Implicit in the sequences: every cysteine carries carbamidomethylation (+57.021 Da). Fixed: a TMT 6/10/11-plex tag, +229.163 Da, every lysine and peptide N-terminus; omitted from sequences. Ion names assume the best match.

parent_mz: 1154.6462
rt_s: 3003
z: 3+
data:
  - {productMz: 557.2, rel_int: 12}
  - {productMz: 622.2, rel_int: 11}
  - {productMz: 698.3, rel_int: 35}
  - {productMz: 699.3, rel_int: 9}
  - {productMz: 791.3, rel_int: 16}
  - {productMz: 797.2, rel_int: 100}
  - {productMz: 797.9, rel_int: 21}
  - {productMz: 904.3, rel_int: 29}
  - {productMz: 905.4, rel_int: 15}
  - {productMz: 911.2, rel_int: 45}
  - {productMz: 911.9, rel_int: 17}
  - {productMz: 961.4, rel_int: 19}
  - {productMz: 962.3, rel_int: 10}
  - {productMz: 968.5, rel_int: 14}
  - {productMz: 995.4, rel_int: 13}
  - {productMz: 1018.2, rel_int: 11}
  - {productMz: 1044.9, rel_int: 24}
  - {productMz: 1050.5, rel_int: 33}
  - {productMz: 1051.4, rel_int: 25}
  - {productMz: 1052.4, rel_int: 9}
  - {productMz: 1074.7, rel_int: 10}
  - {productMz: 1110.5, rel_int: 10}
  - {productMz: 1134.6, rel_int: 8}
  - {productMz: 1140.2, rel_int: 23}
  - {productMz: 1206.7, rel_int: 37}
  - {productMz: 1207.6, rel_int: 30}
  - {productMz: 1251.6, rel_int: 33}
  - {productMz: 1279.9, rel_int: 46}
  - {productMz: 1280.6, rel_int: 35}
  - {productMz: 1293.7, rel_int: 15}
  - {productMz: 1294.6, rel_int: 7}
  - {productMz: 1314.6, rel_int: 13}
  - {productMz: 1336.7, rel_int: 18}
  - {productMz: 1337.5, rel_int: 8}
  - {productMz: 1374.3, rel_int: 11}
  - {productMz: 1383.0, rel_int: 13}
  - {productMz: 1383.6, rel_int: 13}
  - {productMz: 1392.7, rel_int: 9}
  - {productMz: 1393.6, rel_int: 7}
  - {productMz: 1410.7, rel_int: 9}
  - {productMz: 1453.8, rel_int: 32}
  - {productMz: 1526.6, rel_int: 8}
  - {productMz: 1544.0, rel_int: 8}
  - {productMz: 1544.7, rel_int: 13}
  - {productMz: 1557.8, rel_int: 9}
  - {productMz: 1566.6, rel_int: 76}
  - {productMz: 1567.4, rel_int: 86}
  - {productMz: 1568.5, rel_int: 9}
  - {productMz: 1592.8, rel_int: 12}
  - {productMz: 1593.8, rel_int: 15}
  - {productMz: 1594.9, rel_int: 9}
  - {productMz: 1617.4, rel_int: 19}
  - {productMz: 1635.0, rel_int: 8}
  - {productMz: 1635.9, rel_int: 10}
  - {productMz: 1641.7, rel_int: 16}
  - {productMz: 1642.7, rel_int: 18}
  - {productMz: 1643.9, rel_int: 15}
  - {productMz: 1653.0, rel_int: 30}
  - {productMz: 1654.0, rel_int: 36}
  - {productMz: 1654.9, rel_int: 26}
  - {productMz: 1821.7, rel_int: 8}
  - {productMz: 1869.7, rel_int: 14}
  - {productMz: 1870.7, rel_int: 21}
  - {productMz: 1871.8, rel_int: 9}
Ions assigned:
y5+: 698.3
y9+: 1050.5
y11+ +SR: 1293.7
y12+ +V: 1392.7
y14+ +SL: 1592.8
y14++: 797.2
y16++ +LD: 911.2
y17++ +D: 968.5
y18++ +V: 1018.2
y19++ +L: 1074.7
y20++ +A: 1110.5
y23++ +PNA: 1251.6
y24++ +G: 1279.9
y25++ +L: 1336.7
y29++: 1566.6
b3+ +TPE: 557.2
b5+ +SF: 791.3
b6+ +L: 904.3
b7+ +G: 961.4
b11+: 1314.6
b13+ +LV: 1526.6
b14+ +D: 1641.7
b25++: 1383.0
b29++: 1544.0
b12-NH3+: 1410.7
y10+ or b21++: 1206.7
y5+ iso1: 699.3
b6+ iso1: 905.4
b7+ iso1: 962.3
y9+ iso1: 1051.4
y11+ iso1: 1294.6
y12+ iso1: 1393.6
y14+ iso1: 1593.8
b14+ iso1: 1642.7
Proposed peptide: TPESFLGPNAALVDLDSLVSRPGPTPPGAK
ID confidence: 99%
Chemical formula: C150[13C]8H255N37[15N]2O47 | Mass error: +5.7 ppm | Protein's organism: Homo sapiens | Neutral mass: 3460.917 Da | Residues the ladder does not order: P2-E3, S4-F5, P8-A10, L15-D16, S17-L18, S20-R21, P22-T25, P26-A29

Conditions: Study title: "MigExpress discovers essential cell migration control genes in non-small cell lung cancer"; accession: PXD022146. This one is from Homo sapiens. Proteomes of 54 non-small cell lung cancer cell lines, classed by measured migration speed, were profiled to find genes whose expression differs between fast- and slow-migrating cells. Cell lines were multiplexed with TMT10plex together with a pooled reference, and each plex was fractionated before LC-MS. Recorded for this sample: material: cultured cells (cell lysate); medium: RPMI with 10% FBS. Cleaved with trypsin. Data were collected with CID fragmentation on Orbitrap Fusion Lumos. The fragment scans are low resolution (about ±0.5 m/z).